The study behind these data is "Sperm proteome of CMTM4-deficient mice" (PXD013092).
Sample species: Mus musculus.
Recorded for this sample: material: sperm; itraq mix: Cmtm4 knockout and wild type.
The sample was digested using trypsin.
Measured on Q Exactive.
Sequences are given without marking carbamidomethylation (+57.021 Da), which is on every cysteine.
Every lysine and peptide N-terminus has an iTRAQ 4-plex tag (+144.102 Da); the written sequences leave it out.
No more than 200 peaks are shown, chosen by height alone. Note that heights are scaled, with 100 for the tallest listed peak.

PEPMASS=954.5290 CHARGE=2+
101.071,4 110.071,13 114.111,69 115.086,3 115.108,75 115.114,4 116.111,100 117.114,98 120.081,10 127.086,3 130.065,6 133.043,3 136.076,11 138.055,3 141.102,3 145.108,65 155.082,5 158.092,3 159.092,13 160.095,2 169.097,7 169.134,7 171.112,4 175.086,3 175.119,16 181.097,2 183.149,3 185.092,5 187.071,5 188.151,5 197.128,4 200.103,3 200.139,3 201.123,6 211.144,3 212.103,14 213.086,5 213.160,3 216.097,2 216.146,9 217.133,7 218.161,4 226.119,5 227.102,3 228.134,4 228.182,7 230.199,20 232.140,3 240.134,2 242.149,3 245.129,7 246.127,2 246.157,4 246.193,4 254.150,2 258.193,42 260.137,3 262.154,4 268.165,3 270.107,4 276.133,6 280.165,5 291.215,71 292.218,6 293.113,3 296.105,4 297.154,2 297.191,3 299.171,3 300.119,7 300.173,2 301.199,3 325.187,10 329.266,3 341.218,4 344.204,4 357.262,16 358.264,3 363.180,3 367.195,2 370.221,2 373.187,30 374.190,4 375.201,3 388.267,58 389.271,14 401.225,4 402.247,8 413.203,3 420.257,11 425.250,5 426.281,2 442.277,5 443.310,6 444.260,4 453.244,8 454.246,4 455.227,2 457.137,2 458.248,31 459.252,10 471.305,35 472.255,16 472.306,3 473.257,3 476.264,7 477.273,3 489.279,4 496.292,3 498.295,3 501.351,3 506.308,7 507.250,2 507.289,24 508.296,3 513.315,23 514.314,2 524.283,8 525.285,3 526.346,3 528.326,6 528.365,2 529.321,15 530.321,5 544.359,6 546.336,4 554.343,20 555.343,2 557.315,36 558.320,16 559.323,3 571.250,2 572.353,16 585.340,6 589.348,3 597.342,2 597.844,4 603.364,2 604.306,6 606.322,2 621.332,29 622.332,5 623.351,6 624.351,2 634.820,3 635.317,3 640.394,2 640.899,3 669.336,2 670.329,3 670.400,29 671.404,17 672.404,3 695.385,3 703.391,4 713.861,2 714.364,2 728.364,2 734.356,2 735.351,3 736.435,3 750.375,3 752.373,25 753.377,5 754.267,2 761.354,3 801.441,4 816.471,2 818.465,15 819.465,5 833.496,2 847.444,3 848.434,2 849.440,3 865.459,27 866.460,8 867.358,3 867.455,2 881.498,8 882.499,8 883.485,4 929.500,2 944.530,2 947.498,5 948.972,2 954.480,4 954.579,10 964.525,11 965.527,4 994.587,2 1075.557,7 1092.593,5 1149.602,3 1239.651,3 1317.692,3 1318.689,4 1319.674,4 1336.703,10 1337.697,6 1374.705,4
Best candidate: IVNTPFQVLMNSEK - confident
PTMs: only the fixed ones
Formula: C80[13C]6H142N20[15N]2O24S
Precursor mass error: +0.2 ppm
Bonds covered: 13 of 13
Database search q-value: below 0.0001
Taxon: Mus musculus
Peak annotations: 101.071 imm Q, 114.111 reporter ion, 115.108 reporter ion, 115.114 reporter ion, 116.111 reporter ion, 117.114 reporter ion, 120.081 imm F, 145.108 tag ion, 230.199 a1, 258.193 b1, 291.215 y1, 292.218 y1 13C, 329.266 a2, 341.218 internal QVL, 357.262 b2, 358.264 b2 13C, 373.187 internal PFQ, 374.190 internal PFQ 13C, 375.201 internal FQV, 402.247 y2-H2O, 420.257 y2, 443.310 a3, 471.305 b3, 472.255 internal PFQV, 472.306 b3 13C, 473.257 internal PFQV 13C, 489.279 y3-H2O, 507.289 y3, 508.296 y3 13C, 544.359 a4, 554.343 b4-H2O, 555.343 b4-H2O 13C, 572.353 b4, 585.340 internal PFQVL, 604.306 y4-NH3, 621.332 y4, 622.332 y4 13C, 734.356 y5-H2O, 735.351 y5-NH3, 752.373 y5, 753.377 y5 13C, 816.471 b6, 847.444 y6-H2O, 848.434 y6-NH3, 865.459 y6, 866.460 y6 13C, 944.530 b7, 947.498 y7-NH3, 964.525 y7, 965.527 y7 13C, 1075.557 y8-NH3, 1092.593 y8, 1239.651 y9, 1318.689 y10-H2O, 1319.674 y10-NH3, 1336.703 y10, 1337.697 y10 13C